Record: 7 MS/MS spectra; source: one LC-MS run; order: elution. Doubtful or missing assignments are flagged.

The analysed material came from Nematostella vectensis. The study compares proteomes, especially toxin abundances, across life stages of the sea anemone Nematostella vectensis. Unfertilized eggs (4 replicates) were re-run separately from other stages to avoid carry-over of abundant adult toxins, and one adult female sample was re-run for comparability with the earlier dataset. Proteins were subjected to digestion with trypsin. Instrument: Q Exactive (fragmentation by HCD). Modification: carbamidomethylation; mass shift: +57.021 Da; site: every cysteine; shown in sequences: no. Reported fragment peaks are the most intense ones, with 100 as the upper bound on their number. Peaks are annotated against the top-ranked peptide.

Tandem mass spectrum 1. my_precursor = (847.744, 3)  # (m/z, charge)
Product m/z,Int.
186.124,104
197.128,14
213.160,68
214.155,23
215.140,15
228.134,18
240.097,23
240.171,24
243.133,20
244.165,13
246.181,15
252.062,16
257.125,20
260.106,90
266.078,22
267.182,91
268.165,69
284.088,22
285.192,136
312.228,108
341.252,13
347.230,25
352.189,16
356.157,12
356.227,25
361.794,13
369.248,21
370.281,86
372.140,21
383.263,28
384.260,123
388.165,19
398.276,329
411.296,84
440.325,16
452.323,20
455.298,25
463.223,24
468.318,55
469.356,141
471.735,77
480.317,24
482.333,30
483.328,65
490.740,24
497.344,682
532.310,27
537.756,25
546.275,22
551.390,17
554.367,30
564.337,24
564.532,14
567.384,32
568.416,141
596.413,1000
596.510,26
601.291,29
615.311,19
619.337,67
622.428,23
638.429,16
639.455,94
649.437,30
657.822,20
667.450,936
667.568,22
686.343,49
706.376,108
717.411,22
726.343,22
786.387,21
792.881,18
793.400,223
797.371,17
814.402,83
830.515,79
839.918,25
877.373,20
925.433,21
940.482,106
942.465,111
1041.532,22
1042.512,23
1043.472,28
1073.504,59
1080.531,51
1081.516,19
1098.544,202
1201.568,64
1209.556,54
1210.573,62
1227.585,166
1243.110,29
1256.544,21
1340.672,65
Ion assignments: no assignments
Peptide call: not identified

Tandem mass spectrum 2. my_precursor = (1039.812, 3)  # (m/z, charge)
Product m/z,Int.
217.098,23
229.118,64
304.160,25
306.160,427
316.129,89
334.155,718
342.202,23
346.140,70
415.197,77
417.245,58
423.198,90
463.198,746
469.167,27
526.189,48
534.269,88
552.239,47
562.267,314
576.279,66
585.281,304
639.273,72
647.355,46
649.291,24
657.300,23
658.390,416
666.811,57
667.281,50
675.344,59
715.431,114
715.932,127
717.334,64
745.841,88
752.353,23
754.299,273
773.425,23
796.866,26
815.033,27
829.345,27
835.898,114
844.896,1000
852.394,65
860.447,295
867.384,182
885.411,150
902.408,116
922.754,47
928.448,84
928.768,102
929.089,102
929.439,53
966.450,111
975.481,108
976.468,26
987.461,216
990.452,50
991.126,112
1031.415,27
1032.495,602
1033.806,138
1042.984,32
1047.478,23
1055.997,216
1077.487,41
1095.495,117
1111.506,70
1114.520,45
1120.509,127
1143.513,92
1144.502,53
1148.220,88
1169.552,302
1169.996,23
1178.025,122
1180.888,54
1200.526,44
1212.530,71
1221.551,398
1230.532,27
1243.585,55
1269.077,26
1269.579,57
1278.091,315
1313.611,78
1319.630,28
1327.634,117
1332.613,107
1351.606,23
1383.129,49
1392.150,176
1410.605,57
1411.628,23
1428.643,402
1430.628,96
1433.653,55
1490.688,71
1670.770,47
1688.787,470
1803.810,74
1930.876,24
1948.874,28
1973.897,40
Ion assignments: no assignments
Peptide call: unassigned

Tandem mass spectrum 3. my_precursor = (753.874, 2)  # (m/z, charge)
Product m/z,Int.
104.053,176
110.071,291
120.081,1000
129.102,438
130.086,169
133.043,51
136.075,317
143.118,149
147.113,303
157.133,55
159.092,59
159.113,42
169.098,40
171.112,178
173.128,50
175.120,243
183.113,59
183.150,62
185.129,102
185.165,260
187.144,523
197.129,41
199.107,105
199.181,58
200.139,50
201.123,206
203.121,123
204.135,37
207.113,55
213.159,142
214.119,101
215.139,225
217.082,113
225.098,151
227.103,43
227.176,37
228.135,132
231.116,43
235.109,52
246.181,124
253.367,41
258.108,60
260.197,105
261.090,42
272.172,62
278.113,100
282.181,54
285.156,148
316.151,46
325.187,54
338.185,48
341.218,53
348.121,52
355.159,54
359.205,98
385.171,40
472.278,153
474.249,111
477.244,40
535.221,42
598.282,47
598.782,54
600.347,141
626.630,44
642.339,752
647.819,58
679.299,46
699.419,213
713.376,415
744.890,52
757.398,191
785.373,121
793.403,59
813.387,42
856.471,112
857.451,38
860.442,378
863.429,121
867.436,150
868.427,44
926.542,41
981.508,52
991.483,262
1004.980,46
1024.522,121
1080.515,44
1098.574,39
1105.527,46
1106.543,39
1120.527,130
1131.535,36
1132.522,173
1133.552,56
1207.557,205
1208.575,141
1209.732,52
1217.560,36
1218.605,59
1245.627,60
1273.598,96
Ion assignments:
| m/z | ion |
|---|---|
| 175.120 | y1 +R |
| 474.249 | y4 +PAM |
| 642.339 | y6 +PA |
| 713.376 | y7 +A |
| 860.442 | y8 +F |
| 991.483 | y9 +M |
| 1120.527 | y10 +E |
| 1207.557 | y11 +S |
| 201.123 | b2 +LS |
| 183.113 | b2-18 |
| 282.181 | b3-18 |
| 173.128 | a2 |
| 316.151 | int(VSE) |
| 348.121 | int(SEM) |
| 104.053 | immonium M |
| 120.081 | immonium F |
Peptide call: LSVSEMFAPAPAMR
Confidence: 0.99
PTMs: none; Share of listed intensity explained: 33%; Protein match: Phospholysine phosphohistidine inorganic pyrophosphate phosphatase (NEMVEDRAFT_v1g190669, A7SK19); Taxon: Nematostella vectensis; Residues the ladder does not order: L1-S2, P9-A10, P11-M13

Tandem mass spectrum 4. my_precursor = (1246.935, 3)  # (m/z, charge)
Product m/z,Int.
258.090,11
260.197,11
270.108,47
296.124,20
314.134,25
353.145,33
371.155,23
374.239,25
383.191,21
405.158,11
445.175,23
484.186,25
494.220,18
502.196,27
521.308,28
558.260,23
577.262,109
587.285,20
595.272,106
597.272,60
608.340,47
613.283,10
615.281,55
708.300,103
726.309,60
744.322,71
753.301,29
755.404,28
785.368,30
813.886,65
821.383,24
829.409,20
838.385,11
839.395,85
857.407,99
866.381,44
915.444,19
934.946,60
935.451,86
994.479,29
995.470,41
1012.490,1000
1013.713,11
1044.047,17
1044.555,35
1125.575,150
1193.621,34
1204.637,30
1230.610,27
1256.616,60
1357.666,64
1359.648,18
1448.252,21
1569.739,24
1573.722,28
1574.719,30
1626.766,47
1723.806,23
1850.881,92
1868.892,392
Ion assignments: no assignments
Peptide call: no confident match

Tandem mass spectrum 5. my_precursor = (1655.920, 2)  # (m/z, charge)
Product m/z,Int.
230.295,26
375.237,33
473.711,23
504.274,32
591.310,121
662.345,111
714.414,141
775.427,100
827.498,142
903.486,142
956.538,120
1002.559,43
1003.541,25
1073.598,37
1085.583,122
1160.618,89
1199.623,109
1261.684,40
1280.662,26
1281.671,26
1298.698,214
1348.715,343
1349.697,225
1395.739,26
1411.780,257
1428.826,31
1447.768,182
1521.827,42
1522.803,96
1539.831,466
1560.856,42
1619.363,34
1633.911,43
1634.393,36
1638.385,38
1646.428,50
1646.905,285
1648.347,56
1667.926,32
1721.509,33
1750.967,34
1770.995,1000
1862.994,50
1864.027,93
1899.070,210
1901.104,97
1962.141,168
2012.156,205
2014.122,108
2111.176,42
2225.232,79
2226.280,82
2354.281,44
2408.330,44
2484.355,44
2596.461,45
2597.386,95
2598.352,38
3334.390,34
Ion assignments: no assignments
Peptide call: no peptide assigned

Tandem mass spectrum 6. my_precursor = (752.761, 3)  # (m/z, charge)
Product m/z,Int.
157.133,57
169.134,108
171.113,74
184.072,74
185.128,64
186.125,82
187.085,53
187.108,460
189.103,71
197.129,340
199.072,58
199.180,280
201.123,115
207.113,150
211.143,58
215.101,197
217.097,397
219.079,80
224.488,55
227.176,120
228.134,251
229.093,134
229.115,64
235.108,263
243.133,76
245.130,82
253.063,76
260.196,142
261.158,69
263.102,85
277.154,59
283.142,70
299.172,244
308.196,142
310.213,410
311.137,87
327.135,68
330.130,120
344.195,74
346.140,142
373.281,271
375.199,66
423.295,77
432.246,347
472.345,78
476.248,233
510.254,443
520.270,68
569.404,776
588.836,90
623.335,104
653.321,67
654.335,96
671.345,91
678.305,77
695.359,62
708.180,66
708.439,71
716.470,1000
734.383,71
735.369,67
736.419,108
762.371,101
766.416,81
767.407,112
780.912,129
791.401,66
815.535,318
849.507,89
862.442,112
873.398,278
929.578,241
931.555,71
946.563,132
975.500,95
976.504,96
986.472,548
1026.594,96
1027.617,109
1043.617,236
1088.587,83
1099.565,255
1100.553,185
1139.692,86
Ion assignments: no assignments
Peptide call: no peptide assigned

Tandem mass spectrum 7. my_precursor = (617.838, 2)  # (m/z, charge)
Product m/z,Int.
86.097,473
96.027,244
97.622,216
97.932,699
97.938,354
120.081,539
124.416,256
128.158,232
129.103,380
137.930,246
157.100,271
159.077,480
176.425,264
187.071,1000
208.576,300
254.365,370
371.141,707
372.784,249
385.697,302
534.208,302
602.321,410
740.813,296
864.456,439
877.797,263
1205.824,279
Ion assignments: no assignments
Peptide call: unknown